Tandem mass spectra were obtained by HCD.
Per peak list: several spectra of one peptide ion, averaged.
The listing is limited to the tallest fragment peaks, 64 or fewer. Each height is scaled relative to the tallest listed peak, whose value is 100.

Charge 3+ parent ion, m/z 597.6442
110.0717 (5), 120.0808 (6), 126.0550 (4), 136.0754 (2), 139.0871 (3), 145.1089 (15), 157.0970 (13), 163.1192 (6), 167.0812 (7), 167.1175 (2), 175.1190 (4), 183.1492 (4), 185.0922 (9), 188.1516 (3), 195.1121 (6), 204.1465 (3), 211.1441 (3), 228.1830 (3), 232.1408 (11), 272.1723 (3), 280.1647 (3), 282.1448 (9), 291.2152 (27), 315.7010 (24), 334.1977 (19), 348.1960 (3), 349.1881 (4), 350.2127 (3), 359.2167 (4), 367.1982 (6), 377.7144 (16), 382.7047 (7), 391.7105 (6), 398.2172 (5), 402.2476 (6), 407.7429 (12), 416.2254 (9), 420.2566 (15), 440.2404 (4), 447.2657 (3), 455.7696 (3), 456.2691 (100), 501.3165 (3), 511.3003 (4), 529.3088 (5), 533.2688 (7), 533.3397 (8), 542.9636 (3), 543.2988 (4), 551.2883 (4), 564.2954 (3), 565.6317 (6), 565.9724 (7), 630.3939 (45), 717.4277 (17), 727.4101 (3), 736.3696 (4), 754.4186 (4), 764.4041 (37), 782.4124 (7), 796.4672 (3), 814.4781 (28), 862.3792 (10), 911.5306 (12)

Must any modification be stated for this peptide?
Yes, it bears an iTRAQ 4-plex tag on the N-terminus, phosphorylation on S5 and an iTRAQ 4-plex tag on K14.

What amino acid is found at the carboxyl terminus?
K = lysine.

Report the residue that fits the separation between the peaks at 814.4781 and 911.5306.
The spacing comes out at 97.0525. That corresponds to proline (P), residue mass 97.0528.

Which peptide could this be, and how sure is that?
1) [iTRAQ4plex]-SPSLS[Phospho]PSPPSPIEK[iTRAQ4plex] (very strong)

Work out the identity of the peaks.
145.1089 whole tag
157.0970 internal PS-CO
167.0812 internal PS-H2O
167.1175 internal PP-CO
183.1492 internal PI-CO
185.0922 internal PS
195.1121 internal PP
204.1465 a1
211.1441 internal PI
232.1408 b1
282.1448 internal PSP
291.2152 y1
315.7010 y4++
350.2127 y5-H2O++
359.2167 y5++
398.2172 b3-H2O
402.2476 y2-H2O
407.7429 y6++
416.2254 b3
420.2566 y2
447.2657 y7-H2O++
456.2691 y7++
501.3165 a4
511.3003 b4-H2O
529.3088 b4
533.3397 y3
630.3939 y4
717.4277 y5
782.4124 b7-H3PO4
796.4672 y6-H2O
814.4781 y6
862.3792 b7-H2O
911.5306 y7

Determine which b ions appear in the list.
b1, b3 and b4.

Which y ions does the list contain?
y1, y2, y3, y4, y5, y6 and y7.

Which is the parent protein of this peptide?
Microtubule-associated protein 1B (Map1b, P14873), residues 1251 to 1264.

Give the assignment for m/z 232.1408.
The ion at m/z 232.1408 is b1, corresponding to the first residue (S), charge 1+.